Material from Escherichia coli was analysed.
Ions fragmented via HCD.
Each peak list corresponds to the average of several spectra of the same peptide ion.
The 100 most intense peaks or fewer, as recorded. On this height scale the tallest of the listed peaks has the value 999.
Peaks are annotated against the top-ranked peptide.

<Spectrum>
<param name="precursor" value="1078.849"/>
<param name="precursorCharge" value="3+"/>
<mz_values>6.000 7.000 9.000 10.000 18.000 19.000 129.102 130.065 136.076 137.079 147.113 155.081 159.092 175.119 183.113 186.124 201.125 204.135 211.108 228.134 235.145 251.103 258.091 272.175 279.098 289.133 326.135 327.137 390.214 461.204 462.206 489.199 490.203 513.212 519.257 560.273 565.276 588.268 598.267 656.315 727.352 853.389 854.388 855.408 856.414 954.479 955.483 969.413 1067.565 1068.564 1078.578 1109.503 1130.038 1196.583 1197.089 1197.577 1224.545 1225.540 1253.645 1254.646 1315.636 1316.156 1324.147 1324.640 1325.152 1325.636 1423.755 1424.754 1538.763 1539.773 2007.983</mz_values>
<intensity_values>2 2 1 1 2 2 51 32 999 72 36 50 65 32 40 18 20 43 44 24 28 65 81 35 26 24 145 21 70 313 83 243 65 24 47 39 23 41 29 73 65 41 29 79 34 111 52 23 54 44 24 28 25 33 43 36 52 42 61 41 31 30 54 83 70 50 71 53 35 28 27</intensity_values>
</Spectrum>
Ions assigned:
- y1-H2O, 129.102
- imm. Y, 136.076
- imm. Y 13C, 137.079
- y1, 147.113
- PG internal, 155.081
- imm. W, 159.092
- a2, 183.113
- y2-H2O, 186.124
- y2, 204.135
- b2, 211.108
- VQ internal, 228.134
- DY-CO internal, 251.103
- PC(cam) internal, 258.091
- DY internal, 279.098
- C(cam)K internal, 289.133
- b3, 326.135
- b3 13C, 327.137
- y3, 390.214
- a4, 461.204
- a4 13C, 462.206
- b4, 489.199
- b4 13C, 490.203
- PGTPC(cam) internal, 513.212
- y4, 519.257
- a5, 560.273
- b5, 588.268
- PC(cam)KPD internal, 598.267
- y5, 656.315
- y6, 727.352
- y7, 855.408
- y7 13C, 856.414
- y8, 954.479
- y8 13C, 955.483
- y9, 1067.565
- y9 13C, 1068.564
- y20++, 1196.583
- y20++ 13C, 1197.089
- y20++ 13C2, 1197.577
- y10, 1253.645
- y10 13C, 1254.646
- y23-NH3++, 1315.636
- y23-NH3++ 13C, 1316.156
- y23++, 1324.147
- y23++ 13C, 1324.640
- y23++ 13C2, 1325.152
- y23++ 13C3, 1325.636
- y12, 1423.755
- y12 13C, 1424.754
Top hit: Q(pyro)VDYVPGTPC(cam)KPDQQN(deam)GIWIVQAHEWGK
Assignment confidence: very strong
Alternative assignments: nothing close
Modifications: cyclisation to pyroglutamate on Q1, carbamidomethylation on C10 and deamidation on N16; Molecular formula: C146H212N38O44S; Calculated mass: 3233.5240 Da; Explained intensity: 88%; Cleavages seen: 16 of 27; Source protein: Protein UshA (ushA, P07024); Position in protein: 266-293; Residues whose order the peaks leave open: Q1-V2, P6-T8, P9-N16, G17-I18